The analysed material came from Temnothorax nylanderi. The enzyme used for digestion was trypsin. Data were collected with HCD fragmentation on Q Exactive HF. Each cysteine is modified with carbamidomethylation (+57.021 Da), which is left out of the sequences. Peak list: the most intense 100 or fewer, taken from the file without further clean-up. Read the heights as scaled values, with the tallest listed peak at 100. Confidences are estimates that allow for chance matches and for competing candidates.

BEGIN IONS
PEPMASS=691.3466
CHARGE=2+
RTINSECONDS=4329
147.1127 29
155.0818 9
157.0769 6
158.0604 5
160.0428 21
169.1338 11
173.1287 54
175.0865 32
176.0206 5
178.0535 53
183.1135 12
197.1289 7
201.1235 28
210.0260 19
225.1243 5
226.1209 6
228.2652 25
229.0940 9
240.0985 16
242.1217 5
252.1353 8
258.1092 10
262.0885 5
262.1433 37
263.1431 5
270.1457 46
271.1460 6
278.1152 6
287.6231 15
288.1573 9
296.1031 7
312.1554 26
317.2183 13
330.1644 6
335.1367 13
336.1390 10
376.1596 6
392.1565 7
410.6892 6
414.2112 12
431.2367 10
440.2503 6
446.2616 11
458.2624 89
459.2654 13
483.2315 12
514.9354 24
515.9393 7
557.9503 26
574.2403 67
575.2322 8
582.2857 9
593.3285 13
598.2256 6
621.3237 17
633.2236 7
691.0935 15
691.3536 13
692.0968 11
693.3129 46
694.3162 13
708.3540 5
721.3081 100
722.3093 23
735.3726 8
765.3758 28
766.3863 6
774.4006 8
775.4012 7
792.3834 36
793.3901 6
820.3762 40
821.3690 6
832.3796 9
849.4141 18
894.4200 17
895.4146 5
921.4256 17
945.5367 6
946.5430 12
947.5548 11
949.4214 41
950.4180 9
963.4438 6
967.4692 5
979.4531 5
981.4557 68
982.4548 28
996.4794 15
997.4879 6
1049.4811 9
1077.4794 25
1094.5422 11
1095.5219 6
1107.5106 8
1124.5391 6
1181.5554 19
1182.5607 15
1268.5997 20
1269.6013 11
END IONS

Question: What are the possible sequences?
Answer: ISSISEGDFEGLK (prob. 99%)

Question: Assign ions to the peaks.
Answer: {"147.1127": "y1", "317.2183": "y3", "446.2616": "y4", "593.3285": "y5", "708.3540": "y6", "765.3758": "y7", "894.4200": "y8", "981.4557": "y9", "1094.5422": "y10", "1181.5554": "y11", "1268.5997": "y12", "201.1235": "b2", "288.1573": "b3", "963.4438": "y9-18", "582.2857": "y11-18^2", "183.1135": "b2-18", "270.1457": "b3-18", "173.1287": "a2", "312.1554": "internal ISE-18", "330.1644": "internal ISE", "271.1460": "b3-18 iso1", "982.4548": "y9 iso1", "1182.5607": "y11 iso1", "1269.6013": "y12 iso1"}

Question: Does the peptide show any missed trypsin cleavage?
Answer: Count: 0.

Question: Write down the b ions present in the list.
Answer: b2 and b3.

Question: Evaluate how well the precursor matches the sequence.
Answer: Against the calculated m/z of 691.3459, the error is +1.0 ppm.